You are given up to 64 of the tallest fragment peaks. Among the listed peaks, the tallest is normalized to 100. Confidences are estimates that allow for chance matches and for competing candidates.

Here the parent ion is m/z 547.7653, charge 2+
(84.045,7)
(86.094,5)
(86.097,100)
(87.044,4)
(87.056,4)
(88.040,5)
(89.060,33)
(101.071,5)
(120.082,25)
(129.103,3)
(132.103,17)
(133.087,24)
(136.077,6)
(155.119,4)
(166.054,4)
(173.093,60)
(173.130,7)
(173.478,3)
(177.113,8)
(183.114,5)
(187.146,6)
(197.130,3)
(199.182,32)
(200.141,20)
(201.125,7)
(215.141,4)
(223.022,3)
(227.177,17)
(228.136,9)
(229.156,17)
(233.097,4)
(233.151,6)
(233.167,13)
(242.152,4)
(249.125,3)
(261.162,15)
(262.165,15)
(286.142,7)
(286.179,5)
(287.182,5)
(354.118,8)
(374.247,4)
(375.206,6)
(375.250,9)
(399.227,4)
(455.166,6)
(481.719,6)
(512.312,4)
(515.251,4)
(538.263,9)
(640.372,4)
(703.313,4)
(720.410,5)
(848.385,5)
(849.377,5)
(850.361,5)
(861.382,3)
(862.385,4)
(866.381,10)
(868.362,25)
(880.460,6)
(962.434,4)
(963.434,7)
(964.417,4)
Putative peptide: DLLGIQTGMM(ox)
Confidence: more likely than not, 65%
Other possibilities: DLLGIQTGM(ox)M - less likely, 15%; something else - less likely, 20%
The doubt is over which residue is modified.
Source protein: Centrosomal protein of 170 kDa (CEP170, Q5SW79); Position in protein: 318-327
Ion assignments (first sequence): imm. Q-NH3 = 84.045; imm. L/I = 86.097; a_1 = 88.040; imm. Q = 101.071; y_1 = 166.054; a_2 = 201.125; y_2-CH4SO = 233.097; y_3 = 354.118; b_4 = 399.227; y_4 = 455.166; b_5 = 512.312; b_6 = 640.372

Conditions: Taxonomy: Homo sapiens. The sample: run type: fraction series; strain: SK-N-MC expressing HLA-A*02:01; material: cells; health: Ewing sarcoma; treatment: interferon gamma; dose: 100 IU/mL; time: 24 h; extract: HLA class I peptides (bb7.2 immunoprecipitation); fraction: 2. Keep in mind that nobody digested this sample with a protease before measuring it. Instrument used: Orbitrap Fusion. Fragmentation used: HCD.